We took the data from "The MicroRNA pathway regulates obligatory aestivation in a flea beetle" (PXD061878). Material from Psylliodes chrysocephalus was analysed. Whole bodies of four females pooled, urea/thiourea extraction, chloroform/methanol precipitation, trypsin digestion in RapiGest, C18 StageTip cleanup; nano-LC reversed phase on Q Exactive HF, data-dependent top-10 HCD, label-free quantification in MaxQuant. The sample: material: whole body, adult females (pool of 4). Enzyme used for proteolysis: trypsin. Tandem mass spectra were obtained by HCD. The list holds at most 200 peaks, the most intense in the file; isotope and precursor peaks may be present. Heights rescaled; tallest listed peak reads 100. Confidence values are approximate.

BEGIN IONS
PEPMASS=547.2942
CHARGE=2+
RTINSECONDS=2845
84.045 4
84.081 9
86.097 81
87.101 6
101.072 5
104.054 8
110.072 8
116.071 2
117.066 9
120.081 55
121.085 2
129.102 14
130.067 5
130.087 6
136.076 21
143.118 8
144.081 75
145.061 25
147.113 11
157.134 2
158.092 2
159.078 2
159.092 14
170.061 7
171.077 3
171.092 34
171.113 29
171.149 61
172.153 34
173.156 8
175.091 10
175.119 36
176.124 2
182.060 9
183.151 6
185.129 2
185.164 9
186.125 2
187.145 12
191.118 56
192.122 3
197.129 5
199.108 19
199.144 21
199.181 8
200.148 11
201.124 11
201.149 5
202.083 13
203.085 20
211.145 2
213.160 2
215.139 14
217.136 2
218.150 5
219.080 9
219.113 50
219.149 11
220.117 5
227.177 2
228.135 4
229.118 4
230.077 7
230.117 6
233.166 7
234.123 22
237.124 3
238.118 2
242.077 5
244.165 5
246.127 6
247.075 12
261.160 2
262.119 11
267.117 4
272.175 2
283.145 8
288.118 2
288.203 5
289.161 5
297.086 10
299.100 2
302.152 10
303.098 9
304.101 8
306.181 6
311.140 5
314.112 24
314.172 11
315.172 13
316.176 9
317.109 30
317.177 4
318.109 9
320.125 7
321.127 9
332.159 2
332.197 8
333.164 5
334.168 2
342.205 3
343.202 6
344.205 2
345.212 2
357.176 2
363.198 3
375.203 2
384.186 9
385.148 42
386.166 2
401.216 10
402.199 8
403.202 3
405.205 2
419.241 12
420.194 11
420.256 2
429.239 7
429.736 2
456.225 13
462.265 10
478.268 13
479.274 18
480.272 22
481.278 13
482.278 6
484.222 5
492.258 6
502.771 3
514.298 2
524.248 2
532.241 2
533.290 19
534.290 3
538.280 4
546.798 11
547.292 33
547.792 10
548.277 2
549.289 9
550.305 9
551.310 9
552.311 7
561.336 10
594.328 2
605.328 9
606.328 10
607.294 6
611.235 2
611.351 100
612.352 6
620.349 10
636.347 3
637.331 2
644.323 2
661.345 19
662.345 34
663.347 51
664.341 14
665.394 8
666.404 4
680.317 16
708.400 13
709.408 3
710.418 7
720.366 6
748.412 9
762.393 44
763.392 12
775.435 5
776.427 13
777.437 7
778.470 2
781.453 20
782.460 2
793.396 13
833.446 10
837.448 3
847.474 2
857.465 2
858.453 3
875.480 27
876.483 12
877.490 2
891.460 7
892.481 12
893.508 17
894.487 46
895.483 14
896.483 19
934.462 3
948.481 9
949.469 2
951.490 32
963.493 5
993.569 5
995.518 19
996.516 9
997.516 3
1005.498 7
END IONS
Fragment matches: {"84.045": "Imm-Q-NH3", "86.097": "Imm-L/I", "87.101": "Imm-L/I isotope", "101.072": "Imm-Q", "104.054": "Imm-M", "120.081": "Imm-F", "121.085": "Imm-F isotope", "158.092": "y1-NH3", "175.119": "y1", "176.124": "y1 isotope", "191.118": "a2", "192.122": "a2 isotope", "219.113": "b2", "220.117": "b2 isotope", "289.161": "y2", "332.197": "b3", "429.239": "y7-H2O(2+)", "502.771": "y8-H2O(2+)", "533.290": "y4", "534.290": "y4 isotope", "547.292": "p(2+)", "547.792": "p(2+) isotope", "644.323": "y5-NH3", "661.345": "y5", "762.393": "y6", "763.392": "y6 isotope", "857.465": "y7-H2O", "858.453": "y7-NH3", "875.480": "y7", "876.483": "y7 isotope", "877.490": "y7 2nd isotope"}
Leading candidate: AFLTQLMNR (secure)
Mods: none; Precursor mass error: -1.1 ppm; Share of listed intensity explained: 23%; Bond coverage: 6 of 8; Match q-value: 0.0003; Observed mass: 1092.574 Da